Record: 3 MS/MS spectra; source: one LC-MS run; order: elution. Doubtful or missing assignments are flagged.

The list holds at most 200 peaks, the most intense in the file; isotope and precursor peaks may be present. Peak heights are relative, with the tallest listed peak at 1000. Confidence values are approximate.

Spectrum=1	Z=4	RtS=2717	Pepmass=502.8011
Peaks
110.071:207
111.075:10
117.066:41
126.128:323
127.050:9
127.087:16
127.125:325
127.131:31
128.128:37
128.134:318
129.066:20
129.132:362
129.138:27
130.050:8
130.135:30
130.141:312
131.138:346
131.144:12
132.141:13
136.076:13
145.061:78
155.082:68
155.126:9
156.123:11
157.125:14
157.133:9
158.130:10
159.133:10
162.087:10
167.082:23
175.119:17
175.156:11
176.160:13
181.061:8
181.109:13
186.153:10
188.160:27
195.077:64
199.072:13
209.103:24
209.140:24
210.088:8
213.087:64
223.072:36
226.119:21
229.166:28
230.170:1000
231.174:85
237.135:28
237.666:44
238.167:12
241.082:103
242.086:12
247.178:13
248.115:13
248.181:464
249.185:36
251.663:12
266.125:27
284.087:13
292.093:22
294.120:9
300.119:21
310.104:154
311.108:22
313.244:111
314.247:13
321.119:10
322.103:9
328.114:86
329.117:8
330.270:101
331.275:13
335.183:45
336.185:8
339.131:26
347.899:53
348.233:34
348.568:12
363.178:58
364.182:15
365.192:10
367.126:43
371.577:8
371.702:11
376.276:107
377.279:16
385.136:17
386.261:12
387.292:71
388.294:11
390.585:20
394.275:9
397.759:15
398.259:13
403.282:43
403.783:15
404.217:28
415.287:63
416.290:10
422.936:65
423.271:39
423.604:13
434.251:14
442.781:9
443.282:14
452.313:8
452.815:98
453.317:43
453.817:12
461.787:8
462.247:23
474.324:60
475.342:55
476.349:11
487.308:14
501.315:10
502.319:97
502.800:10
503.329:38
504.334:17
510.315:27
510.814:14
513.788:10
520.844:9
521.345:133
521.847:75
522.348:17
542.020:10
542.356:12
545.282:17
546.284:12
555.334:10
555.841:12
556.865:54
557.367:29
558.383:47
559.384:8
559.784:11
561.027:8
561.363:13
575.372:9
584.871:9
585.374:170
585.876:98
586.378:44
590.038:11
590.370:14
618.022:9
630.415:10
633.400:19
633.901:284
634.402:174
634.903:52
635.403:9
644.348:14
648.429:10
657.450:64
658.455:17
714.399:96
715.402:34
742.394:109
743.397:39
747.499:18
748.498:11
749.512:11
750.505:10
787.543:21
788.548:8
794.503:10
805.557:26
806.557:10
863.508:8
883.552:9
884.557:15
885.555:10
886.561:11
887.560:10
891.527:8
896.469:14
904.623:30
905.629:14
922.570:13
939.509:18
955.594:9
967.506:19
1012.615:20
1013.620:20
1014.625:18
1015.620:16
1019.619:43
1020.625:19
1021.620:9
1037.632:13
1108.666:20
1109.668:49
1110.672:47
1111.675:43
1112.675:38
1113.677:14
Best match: (+229.16)-EESGK(+229.16)PGAHVT(-18.01)VK(+229.16)
How sure: uncertain, 40%
Runners-up: anything else - uncertain, 60%
Precursor neutral mass: 2007.175 Da
Peak labels: 110.071 H immonium, 111.075 H immonium 13C, 126.128 reporter, 127.125 reporter, 127.131 reporter, 128.128 reporter, 128.134 reporter, 129.132 reporter, 129.138 reporter, 130.135 reporter, 130.141 reporter, 131.138 reporter, 131.144 reporter, 132.141 reporter 13C, 230.170 tag ion, 231.174 tag ion 13C, 376.276 y1, 377.279 y1 13C, 397.759 y5++, 398.259 y5++ 13C, 461.787 y7++, 475.342 y2, 476.349 y2 13C, 502.800 parent++++, 510.315 y8++, 510.814 y8++ 13C, 558.383 y3, 559.384 y3 13C, 657.450 y4, 658.455 y4 13C, 794.503 y5, 922.570 y7, 1019.619 y8, 1020.625 y8 13C, 1021.620 y8 13C2

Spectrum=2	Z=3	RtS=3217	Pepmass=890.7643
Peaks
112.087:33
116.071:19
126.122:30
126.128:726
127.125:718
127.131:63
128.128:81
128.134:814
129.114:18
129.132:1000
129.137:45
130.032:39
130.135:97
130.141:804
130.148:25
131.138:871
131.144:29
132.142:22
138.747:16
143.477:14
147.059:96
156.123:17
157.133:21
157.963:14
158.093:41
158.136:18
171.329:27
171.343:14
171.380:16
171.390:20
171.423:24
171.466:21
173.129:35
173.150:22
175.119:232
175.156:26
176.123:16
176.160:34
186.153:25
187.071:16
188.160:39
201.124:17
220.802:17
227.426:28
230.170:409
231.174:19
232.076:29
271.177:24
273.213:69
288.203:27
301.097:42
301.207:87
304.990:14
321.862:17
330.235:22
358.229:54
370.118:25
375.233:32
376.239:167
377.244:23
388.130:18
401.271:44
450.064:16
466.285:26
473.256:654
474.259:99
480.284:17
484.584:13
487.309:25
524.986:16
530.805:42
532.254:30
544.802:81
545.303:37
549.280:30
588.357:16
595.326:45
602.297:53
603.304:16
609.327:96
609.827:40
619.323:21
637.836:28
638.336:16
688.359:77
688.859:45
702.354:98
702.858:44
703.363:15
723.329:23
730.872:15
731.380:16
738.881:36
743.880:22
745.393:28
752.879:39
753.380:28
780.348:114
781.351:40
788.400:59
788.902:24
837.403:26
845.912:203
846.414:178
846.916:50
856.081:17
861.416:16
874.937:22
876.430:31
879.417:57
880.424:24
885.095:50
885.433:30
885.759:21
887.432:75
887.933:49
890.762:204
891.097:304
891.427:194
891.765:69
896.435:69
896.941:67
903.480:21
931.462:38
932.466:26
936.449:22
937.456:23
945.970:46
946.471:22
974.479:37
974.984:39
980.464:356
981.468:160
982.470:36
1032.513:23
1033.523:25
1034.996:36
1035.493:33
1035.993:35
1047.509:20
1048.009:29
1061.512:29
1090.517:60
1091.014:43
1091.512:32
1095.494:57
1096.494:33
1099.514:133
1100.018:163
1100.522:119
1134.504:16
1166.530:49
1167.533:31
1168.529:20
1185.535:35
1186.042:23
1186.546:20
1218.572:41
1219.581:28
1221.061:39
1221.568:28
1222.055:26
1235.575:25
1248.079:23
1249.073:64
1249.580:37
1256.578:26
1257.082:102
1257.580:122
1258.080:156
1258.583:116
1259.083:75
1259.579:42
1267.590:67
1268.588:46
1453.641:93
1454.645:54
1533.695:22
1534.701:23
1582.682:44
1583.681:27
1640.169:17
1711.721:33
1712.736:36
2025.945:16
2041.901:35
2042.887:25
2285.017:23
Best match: [+229.1629]-AGN[+0.9840]EK[+229.1629]EEGETADTVGC[+71.0371]C[+71.0371]SLR
How sure: probable, 90%
Precursor neutral mass: 2669.271 Da
Peak labels: 112.087 R-NH3 immonium, 126.122 reporter, 126.128 reporter, 127.125 reporter, 127.131 reporter, 128.128 reporter, 128.134 reporter, 129.114 R immonium, 129.132 reporter, 129.137 reporter, 130.135 reporter, 130.141 reporter, 130.148 reporter, 131.138 reporter, 131.144 reporter, 132.142 reporter 13C, 158.093 y1-NH3, 173.129 int TV-CO, 175.119 y1, 176.123 y1 13C, 187.071 int EG, 201.124 int TV, 230.170 tag ion, 231.174 tag ion 13C, 232.076 int GC[+71.0371], 271.177 y2-NH3, 273.213 a1, 288.203 y2, 301.207 b1, 330.235 a2, 358.229 b2, 375.233 y3, 473.256 b3, 474.259 b3 13C, 480.284 b5++, 487.309 int EK[+229.1629], 532.254 y4-NH3, 544.802 b6++, 545.303 b6++ 13C, 549.280 y4, 602.297 b4, 603.304 b4 13C, 609.327 b7++, 609.827 b7++ 13C, 637.836 b8++, 638.336 b8++ 13C, 702.354 b9++, 702.858 b9++ 13C, 703.363 b9++ 13C2, 723.329 y5, 731.380 int N[+0.9840]EK[+229.1629]E, 743.880 b10-H2O++, 745.393 int EK[+229.1629]EE, 752.879 b10++, 753.380 b10++ 13C, 780.348 y6, 781.351 y6 13C, 788.400 b11++, 788.902 b11++ 13C, 837.403 b12-NH3++, 845.912 b12++, 846.414 b12++ 13C, 846.916 b12++ 13C2, 879.417 y7, 880.424 y7 13C, 885.095 parent-NH3+++, 885.433 parent-NH3+++ 13C, 885.759 parent-NH3+++ 13C2, 887.432 b13-H2O++, 887.933 b13-H2O++ 13C, 890.762 parent+++, 891.097 parent+++ 13C, 891.427 parent+++ 13C2, 891.765 parent+++ 13C3, 896.435 b13++, 896.941 b13++ 13C, 937.456 b14-NH3++, 945.970 b14++, 946.471 b14++ 13C, 974.479 b15++, 974.984 b15++ 13C, 980.464 y8, 981.468 y8 13C, 982.470 y8 13C2, 1034.996 y16++, 1035.493 y16++ 13C, 1035.993 y16++ 13C2, 1061.512 b16++, 1090.517 y17-H2O++, 1091.014 y17-H2O++ 13C, 1091.512 y17-H2O++ 13C2, 1095.494 y9, 1096.494 y9 13C, 1099.514 y17++, 1100.018 y17++ 13C, 1100.522 y17++ 13C2, 1166.530 y10, 1167.533 y10 13C, 1168.529 y10 13C2, 1185.535 y19++, 1186.042 y19++ 13C, 1186.546 y19++ 13C2, 1453.641 y13, 1454.645 y13 13C, 1582.682 y14, 1583.681 y14 13C, 1711.721 y15, 1712.736 y15 13C

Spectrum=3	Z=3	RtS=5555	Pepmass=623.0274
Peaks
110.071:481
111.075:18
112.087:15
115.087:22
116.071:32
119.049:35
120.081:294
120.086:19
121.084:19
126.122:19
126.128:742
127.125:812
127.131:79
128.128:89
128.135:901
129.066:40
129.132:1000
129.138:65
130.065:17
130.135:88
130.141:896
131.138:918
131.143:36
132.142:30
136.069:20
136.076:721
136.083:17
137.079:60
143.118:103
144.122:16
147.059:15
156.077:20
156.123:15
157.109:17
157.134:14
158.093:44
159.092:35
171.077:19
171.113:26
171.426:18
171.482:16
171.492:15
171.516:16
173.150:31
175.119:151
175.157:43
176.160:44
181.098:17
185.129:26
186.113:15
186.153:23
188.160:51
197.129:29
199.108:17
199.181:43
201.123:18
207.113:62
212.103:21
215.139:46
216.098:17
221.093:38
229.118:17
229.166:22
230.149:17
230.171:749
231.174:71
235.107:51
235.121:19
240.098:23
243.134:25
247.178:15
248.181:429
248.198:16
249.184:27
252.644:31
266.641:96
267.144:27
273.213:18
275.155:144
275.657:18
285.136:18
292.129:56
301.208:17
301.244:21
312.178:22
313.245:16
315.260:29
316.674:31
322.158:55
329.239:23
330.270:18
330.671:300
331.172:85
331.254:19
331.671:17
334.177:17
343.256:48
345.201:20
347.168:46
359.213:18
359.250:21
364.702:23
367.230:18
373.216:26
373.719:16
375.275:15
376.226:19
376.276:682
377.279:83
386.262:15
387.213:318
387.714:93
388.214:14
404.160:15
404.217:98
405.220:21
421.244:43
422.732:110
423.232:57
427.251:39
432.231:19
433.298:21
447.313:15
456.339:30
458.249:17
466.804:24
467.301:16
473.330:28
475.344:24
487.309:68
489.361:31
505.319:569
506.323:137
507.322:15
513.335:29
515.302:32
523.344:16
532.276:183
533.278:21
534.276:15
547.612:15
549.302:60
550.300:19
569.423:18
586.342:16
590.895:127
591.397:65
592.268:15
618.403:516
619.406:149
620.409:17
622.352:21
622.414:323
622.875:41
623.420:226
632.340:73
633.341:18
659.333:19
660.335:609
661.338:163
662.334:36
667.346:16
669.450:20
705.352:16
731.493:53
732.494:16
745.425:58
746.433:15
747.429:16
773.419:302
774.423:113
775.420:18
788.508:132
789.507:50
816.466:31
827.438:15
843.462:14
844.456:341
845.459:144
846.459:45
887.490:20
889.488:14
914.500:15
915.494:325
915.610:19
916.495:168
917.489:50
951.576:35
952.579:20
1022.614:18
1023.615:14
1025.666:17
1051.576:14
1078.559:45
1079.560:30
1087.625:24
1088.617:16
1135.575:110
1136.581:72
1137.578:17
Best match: [+229.1629]-C[+71.0371]QQLAAYGILEK[+229.1629] at M+1
How sure: probable, 90%
Precursor neutral mass: 1866.060 Da (M+1 peak)
Peak labels: 126.122 reporter, 126.128 reporter, 127.125 reporter, 127.131 reporter, 128.128 reporter, 128.135 reporter, 129.132 reporter, 129.138 reporter, 130.135 reporter, 130.141 reporter, 131.138 reporter, 131.143 reporter, 132.142 reporter 13C, 136.076 Y immonium, 137.079 Y immonium 13C, 143.118 int GI-CO, 144.122 int GI-CO 13C, 157.134 int LA-CO, 171.113 int GI, 185.129 int LA, 207.113 int AY-CO, 215.139 int LE-CO, 221.093 int YG, 230.171 tag ion, 231.174 tag ion 13C, 235.107 int AY, 243.134 int LE, 292.129 int AYG, 334.177 int YGI, 359.250 y1-NH3, 376.226 a1, 376.276 y1, 377.279 y1 13C, 404.217 b1, 405.220 b1 13C, 487.309 y2-H2O, 505.319 y2, 506.323 y2 13C, 507.322 y2 13C2, 532.276 b2, 533.278 b2 13C, 534.276 b2 13C2, 618.403 y3, 619.406 y3 13C, 620.409 y3 13C2, 632.340 a3, 633.341 a3 13C, 660.335 b3, 661.338 b3 13C, 731.493 y4, 732.494 y4 13C, 745.425 a4, 746.433 a4 13C, 773.419 b4, 774.423 b4 13C, 775.420 b4 13C2, 788.508 y5, 789.507 y5 13C, 816.466 a5, 844.456 b5, 845.459 b5 13C, 846.459 b5 13C2, 915.494 b6, 916.495 b6 13C, 951.576 y6, 952.579 y6 13C, 1022.614 y7, 1023.615 y7 13C, 1078.559 b7, 1079.560 b7 13C, 1135.575 b8, 1136.581 b8 13C, 1137.578 b8 13C2

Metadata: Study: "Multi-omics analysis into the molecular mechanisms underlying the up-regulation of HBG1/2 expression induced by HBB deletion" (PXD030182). The sample analysed here came from Homo sapiens. The sample: strain: HUDEP2; material: cells; mixed conditions: wild type and HBB knockout. Protease used: trypsin. Which instrument and fragmentation? LTQ Orbitrap and HCD.